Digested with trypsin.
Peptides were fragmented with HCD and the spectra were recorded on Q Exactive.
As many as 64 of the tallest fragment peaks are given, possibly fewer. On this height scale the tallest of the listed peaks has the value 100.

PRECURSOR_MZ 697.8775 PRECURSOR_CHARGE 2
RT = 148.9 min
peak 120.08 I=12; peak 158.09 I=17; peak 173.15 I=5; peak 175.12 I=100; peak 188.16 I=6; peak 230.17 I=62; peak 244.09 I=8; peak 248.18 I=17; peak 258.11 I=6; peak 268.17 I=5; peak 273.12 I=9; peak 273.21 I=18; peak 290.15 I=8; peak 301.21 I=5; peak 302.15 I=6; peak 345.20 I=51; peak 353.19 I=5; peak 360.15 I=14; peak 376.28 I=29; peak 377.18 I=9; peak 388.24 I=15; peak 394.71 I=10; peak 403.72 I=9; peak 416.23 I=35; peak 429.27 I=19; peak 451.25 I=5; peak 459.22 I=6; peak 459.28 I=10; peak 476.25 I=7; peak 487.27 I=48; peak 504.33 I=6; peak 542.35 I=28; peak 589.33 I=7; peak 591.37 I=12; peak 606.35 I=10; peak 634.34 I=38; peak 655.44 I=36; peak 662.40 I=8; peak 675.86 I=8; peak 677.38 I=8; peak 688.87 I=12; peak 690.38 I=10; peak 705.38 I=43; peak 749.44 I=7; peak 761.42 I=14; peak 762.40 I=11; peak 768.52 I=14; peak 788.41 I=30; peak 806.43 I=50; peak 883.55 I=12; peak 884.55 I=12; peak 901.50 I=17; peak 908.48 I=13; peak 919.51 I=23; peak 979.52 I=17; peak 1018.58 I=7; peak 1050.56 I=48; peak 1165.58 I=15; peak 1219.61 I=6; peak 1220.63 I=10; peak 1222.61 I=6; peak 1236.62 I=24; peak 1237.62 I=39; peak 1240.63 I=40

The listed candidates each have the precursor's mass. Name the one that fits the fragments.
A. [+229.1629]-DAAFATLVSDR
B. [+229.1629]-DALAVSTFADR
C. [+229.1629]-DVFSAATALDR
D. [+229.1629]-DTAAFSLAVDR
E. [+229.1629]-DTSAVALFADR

A, namely [+229.1629]-DAAFATLVSDR. Ion types: b and y; matched: 19 for A, 7 for B, 6 for C, 5 for D and 5 for E.

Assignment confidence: very high
Fragment ions:
| m/z | ion |
|---|---|
| 120.08 | F immonium |
| 158.09 | y1-NH3 |
| 175.12 | y1 |
| 230.17 | whole tag |
| 273.12 | y2-NH3 |
| 290.15 | y2 |
| 345.20 | b1 |
| 360.15 | y3-NH3 |
| 377.18 | y3 |
| 388.24 | a2 |
| 416.23 | b2 |
| 459.22 | y4-NH3 |
| 459.28 | a3 |
| 476.25 | y4 |
| 487.27 | b3 |
| 589.33 | y5 |
| 606.35 | a4 |
| 634.34 | b4 |
| 677.38 | a5 |
| 688.87 | precursor-H2O 2+ |
| 690.38 | y6 |
| 705.38 | b5 |
| 761.42 | y7 |
| 788.41 | b6-H2O |
| 806.43 | b6 |
| 901.50 | b7-H2O |
| 908.48 | y8 |
| 919.51 | b7 |
| 979.52 | y9 |
| 1018.58 | b8 |
| 1050.56 | y10 |
| 1220.63 | b10 |